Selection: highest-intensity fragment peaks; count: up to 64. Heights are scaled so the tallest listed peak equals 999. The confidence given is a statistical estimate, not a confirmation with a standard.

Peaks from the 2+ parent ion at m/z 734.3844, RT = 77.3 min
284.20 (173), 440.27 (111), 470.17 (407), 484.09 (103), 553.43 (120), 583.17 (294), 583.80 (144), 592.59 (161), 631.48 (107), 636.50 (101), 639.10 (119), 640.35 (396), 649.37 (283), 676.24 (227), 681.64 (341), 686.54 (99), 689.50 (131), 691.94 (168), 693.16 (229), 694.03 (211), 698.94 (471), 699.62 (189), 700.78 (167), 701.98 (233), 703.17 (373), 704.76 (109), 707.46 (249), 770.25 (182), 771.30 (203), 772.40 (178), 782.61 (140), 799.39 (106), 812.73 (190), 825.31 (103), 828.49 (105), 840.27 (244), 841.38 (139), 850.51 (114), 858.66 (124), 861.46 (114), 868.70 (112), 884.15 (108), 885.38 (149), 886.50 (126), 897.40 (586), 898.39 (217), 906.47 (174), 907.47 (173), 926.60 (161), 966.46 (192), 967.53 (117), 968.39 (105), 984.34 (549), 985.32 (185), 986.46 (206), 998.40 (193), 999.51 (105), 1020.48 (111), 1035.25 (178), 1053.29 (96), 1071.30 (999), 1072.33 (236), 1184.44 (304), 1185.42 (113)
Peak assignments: 470.17 y3 +C(cam)ER(+6), 583.17 y4 +L, 840.27 y6 +QE, 897.40 y7 +G, 984.34 y8 +S, 1071.30 y9 +S, 1184.44 y10 +L, 649.37 y11^2 +L, 698.94 y12^2 +V, 284.20 b3 +AVL, 885.38 b9, 998.40 b10 +L, 640.35 y11-18^2, 841.38 y6+i, 898.39 y7+i, 985.32 y8+i, 999.51 b10+i, 1072.33 y9+i, 1185.42 y10+i
Best match: AVLLSSGQELC(cam)ER(+6)
Match confidence: very high
Close rivals: -
PTMs: carbamidomethylation on C11 and a heavy SILAC label on R13; Formula: C54[13C]6H104N18O22S; Calculated monoisotopic mass: 1466.7495 Da; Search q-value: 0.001; From protein: Integrin alpha-11 (ITGA11, Q9UKX5); Location: 719-731; Neutral mass: 1466.754 Da; Order taken from the database: Q8-E9, C11-R13

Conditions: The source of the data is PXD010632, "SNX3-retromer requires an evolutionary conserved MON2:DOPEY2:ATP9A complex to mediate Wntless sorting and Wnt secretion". Organism of origin: Homo sapiens. Sample conditions: strain: RPE-1; material: cell lysate; extract: GFP nanotrap immunoprecipitation; silac channels: GFP (light), GFP-SNX3 (medium), GFP-SNX12 (heavy). Protein digestion was performed with trypsin. Note that the data were acquired on LTQ Orbitrap Velos with CID fragmentation. Fragment masses are of low resolution, good to about 0.5 m/z.